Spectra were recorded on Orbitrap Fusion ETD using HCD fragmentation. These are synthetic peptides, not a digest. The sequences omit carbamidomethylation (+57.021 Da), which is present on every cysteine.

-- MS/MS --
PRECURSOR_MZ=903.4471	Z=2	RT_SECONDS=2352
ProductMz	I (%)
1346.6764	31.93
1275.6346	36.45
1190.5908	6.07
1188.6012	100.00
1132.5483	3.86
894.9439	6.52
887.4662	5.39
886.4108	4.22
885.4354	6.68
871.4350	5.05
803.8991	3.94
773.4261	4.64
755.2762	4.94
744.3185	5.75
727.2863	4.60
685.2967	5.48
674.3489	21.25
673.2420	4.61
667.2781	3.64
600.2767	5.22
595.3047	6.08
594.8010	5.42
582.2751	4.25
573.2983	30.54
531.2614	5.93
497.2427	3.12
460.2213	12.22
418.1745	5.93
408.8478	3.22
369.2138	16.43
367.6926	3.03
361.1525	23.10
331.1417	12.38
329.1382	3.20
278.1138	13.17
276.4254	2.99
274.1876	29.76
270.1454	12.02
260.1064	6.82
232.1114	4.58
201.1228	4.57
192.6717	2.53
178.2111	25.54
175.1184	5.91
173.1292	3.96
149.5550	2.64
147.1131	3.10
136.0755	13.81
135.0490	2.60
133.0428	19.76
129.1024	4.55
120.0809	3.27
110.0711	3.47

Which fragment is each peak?
mz,ion
175.1184,y1
274.1876,y2
573.2983,y5
674.3489,y6
773.4261,y7
887.4662,y8
1188.6012,y11
594.8010,y11^2
1275.6346,y12
1346.6764,y13
201.1228,b2
361.1525,b3
460.2213,b4
531.2614,b5
1132.5483,b11
600.2767,b6-H2O
173.1292,a2
894.9439,precursor-NH3^2
232.1114,CV-CO internal
260.1064,CV internal
331.1417,CVA internal
418.1745,CVAS internal
120.0809,imm(F)
133.0428,imm(C(cam))
595.3047,y11^2 13C

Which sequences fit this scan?
SLCVASPGFNVTPSDVR (0.99)

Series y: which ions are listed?
y1, y2, y5, y6, y7, y8, y11, y12 and y13.

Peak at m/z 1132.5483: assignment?
The peak at m/z 1132.5483 is the ion b11, which here means the first 11 residues (SLCVASPGFNV), charge 1+.

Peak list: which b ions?
b2, b3, b4, b5 and b11.